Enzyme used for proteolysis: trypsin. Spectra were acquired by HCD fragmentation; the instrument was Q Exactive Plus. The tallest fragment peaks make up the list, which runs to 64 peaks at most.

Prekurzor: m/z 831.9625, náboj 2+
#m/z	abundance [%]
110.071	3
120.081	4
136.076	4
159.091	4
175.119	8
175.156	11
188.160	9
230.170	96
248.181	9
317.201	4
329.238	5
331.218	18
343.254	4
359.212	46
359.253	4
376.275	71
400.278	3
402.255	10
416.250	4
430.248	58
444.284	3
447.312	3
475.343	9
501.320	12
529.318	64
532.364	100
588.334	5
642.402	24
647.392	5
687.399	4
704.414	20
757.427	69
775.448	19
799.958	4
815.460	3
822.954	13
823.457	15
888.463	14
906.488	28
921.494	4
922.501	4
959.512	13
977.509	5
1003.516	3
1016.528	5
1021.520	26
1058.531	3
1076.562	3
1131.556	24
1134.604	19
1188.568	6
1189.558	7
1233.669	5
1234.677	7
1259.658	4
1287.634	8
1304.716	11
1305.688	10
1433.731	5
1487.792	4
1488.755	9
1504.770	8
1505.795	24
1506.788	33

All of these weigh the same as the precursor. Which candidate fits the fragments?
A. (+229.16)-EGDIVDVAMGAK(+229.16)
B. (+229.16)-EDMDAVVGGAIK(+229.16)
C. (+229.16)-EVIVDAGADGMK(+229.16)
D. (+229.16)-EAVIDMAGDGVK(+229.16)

D fits best. b and y ion matches: 5 for A, 4 for B, 4 for C and 22 for D.

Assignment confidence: secure
Peak annotations: 376.275 y1; 475.343 y2; 532.364 y3; 647.392 y4; 704.414 y5; 775.448 y6; 906.488 y7; 1021.520 y8; 1134.604 y9; 1233.669 y10; 1304.716 y11; 359.212 b1; 430.248 b2; 529.318 b3; 642.402 b4; 757.427 b5; 888.463 b6; 959.512 b7; 1016.528 b8; 1131.556 b9; 1188.568 b10; 1287.634 b11; 359.253 y1-NH3; 1003.516 y8-H2O; 331.218 a1; 402.255 a2; 501.320 a3; 822.954 parent-H2O++; 823.457 parent-NH3++; 230.170 tag ion; 1234.677 y10 isotope